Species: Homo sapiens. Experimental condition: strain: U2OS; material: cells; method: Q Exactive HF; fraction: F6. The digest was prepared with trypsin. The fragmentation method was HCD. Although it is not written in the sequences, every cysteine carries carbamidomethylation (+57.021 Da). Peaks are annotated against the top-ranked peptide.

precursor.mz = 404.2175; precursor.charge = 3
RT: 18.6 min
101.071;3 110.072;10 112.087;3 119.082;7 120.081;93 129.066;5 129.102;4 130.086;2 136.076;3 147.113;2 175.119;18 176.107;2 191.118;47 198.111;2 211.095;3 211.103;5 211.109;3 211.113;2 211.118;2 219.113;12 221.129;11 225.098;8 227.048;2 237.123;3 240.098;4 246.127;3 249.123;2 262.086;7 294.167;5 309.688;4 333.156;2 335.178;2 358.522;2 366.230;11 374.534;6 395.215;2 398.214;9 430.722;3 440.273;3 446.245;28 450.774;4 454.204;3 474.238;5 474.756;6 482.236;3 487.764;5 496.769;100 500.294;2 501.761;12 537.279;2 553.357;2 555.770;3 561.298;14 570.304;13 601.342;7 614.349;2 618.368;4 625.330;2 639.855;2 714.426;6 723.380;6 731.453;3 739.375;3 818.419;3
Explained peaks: imm. R-NH3 = 112.087, imm. F = 120.081, y1 = 175.119, a2 = 191.118, b2 = 219.113, internal FT-CO = 221.129, internal FT = 249.123, internal TC = 262.086, y5++ = 309.688, y6++ = 366.230, precursor-H2O+++ = 398.214, y7++ = 446.245, y8-H2O++ = 487.764, y8++ = 496.769, y4-NH3 = 500.294, y9-H2O++ = 561.298, y9++ = 570.304, y5-NH3 = 601.342, y5 = 618.368, y6-NH3 = 714.426, y6 = 731.453
Leading candidate: AFTCITSVRR
Chance of being right: 99%
Modifications: only the fixed ones
Explained intensity: 71%
Protein match: Zinc finger protein 136 (ZNF136, P52737)
Taxon: Homo sapiens